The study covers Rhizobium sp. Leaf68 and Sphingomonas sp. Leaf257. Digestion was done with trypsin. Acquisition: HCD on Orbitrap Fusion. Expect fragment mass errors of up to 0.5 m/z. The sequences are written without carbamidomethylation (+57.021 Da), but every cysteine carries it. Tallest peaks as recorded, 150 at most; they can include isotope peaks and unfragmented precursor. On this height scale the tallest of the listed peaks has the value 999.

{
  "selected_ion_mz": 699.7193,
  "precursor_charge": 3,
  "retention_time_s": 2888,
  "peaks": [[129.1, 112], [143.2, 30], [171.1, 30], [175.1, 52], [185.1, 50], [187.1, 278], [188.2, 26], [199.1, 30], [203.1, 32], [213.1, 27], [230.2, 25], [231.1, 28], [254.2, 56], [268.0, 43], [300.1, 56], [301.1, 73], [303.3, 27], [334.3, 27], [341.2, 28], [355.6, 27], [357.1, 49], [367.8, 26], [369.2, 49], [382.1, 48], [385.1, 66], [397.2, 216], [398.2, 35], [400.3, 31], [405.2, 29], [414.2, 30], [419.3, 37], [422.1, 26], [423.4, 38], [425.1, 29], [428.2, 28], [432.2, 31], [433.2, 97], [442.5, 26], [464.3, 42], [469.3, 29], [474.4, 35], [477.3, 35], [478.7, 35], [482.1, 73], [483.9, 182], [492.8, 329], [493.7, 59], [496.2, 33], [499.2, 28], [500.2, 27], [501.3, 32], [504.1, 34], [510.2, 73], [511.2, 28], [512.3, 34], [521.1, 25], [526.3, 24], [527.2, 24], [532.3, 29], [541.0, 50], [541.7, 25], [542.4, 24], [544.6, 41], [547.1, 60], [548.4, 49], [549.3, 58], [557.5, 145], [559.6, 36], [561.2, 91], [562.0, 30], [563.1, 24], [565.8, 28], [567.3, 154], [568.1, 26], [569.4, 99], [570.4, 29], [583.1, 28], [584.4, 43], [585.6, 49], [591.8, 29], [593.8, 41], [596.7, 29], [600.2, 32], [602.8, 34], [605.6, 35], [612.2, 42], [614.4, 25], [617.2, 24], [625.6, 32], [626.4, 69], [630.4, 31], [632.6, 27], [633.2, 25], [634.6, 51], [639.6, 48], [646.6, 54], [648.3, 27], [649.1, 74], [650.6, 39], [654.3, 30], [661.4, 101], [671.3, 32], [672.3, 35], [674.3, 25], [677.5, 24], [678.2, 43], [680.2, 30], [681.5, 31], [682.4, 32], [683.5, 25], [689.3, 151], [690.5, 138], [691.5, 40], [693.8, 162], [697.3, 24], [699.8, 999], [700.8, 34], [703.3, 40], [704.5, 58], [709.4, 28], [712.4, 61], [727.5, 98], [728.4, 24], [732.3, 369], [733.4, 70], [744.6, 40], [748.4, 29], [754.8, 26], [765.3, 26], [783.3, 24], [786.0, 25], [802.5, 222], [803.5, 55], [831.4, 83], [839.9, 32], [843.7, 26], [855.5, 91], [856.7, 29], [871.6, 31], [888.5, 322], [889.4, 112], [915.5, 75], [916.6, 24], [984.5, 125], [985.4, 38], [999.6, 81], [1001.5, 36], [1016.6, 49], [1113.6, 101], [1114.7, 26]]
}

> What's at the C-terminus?
It is arginine (R).

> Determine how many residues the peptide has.
A total of 19 residues.

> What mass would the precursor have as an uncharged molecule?
It comes to 2096.136 Da, via (m/z − 1.00728) × 3.

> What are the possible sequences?
RIDALGTKEPTILQQGSNR
Assignment confidence: 0.99
Lower-ranked matches: none

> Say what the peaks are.
175.1 → y1
433.2 → y4
561.2 → y5
689.3 → y6
802.5 → y7
915.5 → y8
1016.6 → y9
1113.6 → y10
557.5 → y10++
385.1 → b3
569.4 → b5
626.4 → b6
855.5 → b8
984.5 → b9
492.8 → b9++
591.8 → b11++
671.3 → y6-H2O
672.3 → y6-NH3
709.4 → b7-H2O
483.9 → b9-H2O++
129.1 → a1
727.5 → b7 or y13-H2O++
693.8 → prec-H2O+++
570.4 → b5 13C
803.5 → y7 13C
856.7 → b8 13C
916.6 → y8 13C
985.4 → b9 13C
1114.7 → y10 13C

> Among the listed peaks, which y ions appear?
y1, y4, y5, y6, y7, y8, y9 and y10.

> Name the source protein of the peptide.
Protein translocase subunit SecD (secD, A0ABU5LU54, Sphingomonas sanguinis), residues 170 to 188.

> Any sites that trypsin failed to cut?
2 in total, after R1 and K8.

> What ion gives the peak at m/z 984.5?
You are looking at b9 at m/z 984.5, which corresponds to the first 9 residues (RIDALGTKE), charge 1+.